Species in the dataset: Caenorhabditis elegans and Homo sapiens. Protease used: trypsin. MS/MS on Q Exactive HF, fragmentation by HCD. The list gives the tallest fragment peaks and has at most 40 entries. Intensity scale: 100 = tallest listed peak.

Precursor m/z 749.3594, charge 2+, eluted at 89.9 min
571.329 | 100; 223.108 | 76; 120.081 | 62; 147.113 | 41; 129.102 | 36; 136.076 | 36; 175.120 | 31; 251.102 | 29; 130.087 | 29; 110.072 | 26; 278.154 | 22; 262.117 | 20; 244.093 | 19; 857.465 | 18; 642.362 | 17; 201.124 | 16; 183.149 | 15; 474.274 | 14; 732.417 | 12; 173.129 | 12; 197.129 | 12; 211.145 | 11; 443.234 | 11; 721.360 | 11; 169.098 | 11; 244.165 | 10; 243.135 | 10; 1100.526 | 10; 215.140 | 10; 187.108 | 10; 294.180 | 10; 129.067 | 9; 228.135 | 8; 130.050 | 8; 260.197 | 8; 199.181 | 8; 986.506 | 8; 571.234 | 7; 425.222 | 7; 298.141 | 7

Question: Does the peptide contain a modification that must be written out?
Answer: No.

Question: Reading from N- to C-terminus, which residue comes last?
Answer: That is lysine (K).

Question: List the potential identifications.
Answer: SYFNESQAPPVMK
Match confidence: near certain, 99%

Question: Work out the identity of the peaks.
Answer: imm(F) = 120.08, y1-H2O = 129.10, y1-NH3 = 130.09, imm(Y) = 136.08, y1 = 147.11, AP internal = 169.10, PV internal = 197.13, a2 = 223.11, NE internal = 244.09, b2 = 251.10, FN internal = 262.12, y2 = 278.15, PPV internal = 294.18, PPVM internal = 425.22, y4 = 474.27, y5 = 571.33, y6 = 642.36, y8 = 857.47, y9 = 986.51, y10 = 1100.53